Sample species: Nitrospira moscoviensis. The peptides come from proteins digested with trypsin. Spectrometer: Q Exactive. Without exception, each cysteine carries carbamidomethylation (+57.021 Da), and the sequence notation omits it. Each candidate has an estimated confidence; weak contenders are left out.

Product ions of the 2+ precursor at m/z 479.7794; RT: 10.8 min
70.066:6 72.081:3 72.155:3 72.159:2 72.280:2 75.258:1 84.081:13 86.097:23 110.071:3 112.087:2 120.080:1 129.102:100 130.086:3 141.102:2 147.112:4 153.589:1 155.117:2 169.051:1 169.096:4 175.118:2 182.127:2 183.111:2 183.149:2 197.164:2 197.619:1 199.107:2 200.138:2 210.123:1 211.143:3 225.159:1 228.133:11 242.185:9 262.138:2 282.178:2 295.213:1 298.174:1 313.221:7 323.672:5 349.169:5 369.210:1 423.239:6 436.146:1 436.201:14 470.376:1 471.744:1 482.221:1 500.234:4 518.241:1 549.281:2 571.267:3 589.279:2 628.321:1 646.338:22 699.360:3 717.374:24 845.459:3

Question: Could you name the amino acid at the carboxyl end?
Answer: K, lysine.

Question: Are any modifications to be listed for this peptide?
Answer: Modifications to report: none.

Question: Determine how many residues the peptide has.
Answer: A total of 9 residues.

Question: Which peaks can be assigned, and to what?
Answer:
y1: 147.112
y2: 262.138
y3: 349.169
y4: 436.201
y5: 549.281
y6: 646.338
y6^2: 323.672
y7: 717.374
y8^2: 423.239
b2: 242.185
b3: 313.221
y1-H2O: 129.102
y1-NH3: 130.086
y6-H2O: 628.321
y7-H2O: 699.360
b2-NH3: 225.159
b3-H2O: 295.213
AP-CO internal: 141.102
AP internal: 169.096
PI-CO internal: 183.149
KA internal: 200.138
PI internal: 211.143
API internal: 282.178
PIS internal: 298.174
APIS internal: 369.210
PISSD internal: 500.234
Imm-P: 70.066
Imm-K-NH3: 84.081
Imm-L/I: 86.097

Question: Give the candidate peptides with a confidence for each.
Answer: IKAPISSDK
Probability: 99%
Alternatives: n/a

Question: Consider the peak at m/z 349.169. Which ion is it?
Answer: m/z 349.169 is due to y3, that is, the last 3 residues (SDK), charge 1+.

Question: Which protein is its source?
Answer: Plastocyanin-like domain-containing protein (NITMOv2_3660, A0A0K2GHG0), residues 559 to 567.

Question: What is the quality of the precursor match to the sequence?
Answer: Calc. m/z 479.7820, error -5.5 ppm.

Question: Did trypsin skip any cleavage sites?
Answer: Yes, 1; the enzyme did not cut after K2.